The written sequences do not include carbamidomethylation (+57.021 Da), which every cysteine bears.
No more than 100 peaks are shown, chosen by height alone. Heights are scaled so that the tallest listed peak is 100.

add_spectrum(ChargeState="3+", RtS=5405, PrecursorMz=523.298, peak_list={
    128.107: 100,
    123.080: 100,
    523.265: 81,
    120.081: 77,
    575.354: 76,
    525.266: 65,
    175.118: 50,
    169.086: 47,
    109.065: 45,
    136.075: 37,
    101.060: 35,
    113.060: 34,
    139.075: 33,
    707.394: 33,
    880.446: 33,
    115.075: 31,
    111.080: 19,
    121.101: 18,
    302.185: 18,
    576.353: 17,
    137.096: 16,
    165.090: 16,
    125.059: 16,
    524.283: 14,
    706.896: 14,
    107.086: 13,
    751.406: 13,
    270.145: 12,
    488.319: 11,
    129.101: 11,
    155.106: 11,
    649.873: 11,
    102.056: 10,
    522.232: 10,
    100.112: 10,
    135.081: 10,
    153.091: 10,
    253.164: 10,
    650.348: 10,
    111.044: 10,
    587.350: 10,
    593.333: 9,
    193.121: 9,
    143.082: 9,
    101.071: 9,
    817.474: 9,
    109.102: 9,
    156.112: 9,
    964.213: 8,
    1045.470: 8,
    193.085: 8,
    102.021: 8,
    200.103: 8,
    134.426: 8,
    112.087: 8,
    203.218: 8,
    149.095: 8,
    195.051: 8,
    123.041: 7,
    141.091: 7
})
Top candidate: (+42.01)-INIRPDEISSIIR [99%]
Modifications: acetylation on the N-terminus
Molecular formula: C68H118N20O22
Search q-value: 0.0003
Matched peaks: [(102.056, "imm(E)"), (112.087, "imm(R-17)"), (128.107, "a1"), (175.118, "y1"), (270.145, "b2"), (488.319, "y4"), (575.354, "y5"), (576.353, "y5 isotope"), (593.333, "y10^2"), (649.873, "y11^2"), (706.896, "y12^2"), (751.406, "b6"), (817.474, "y7"), (880.446, "b7")]

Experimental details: Organism: Phaeodactylum tricornutum. Experimental condition: strain: Pt1 CCMP2561; material: cells; time: 7 days. The digestion used trypsin. Note that the data were acquired on Q Exactive HF with HCD fragmentation.